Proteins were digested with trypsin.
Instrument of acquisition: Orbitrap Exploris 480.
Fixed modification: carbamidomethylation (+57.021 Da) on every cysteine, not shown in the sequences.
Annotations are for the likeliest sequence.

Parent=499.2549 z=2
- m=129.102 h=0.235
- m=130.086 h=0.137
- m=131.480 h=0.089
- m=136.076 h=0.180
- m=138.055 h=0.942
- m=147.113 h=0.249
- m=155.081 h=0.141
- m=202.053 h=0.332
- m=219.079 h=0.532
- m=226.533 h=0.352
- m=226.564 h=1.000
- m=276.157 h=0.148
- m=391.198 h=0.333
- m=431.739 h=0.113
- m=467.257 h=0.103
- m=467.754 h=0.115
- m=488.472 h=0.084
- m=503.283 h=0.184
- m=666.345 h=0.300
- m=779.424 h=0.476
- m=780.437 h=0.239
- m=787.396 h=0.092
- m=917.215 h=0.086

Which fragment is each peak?
- b2, 219.079
- y6, 779.424
- int(IYN), 391.198
- y5, 666.345
- y1, 147.113
- y1-H2O, 129.102
- y4, 503.283
- imm. Y, 136.076
- y2, 276.157
- b2-CH4SO, 155.081
- y1-NH3, 130.086
- precursor-CH4SO^2 isotope, 467.754
- precursor-CH4SO^2, 467.257
- b7-CH4SO, 787.396

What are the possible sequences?
AM(ox)IYNIEK
Conf.: very high, 99%

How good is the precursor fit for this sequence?
With a calculated m/z of 499.2548, the error comes to +0.2 ppm.

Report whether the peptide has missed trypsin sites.
Missed sites: 0.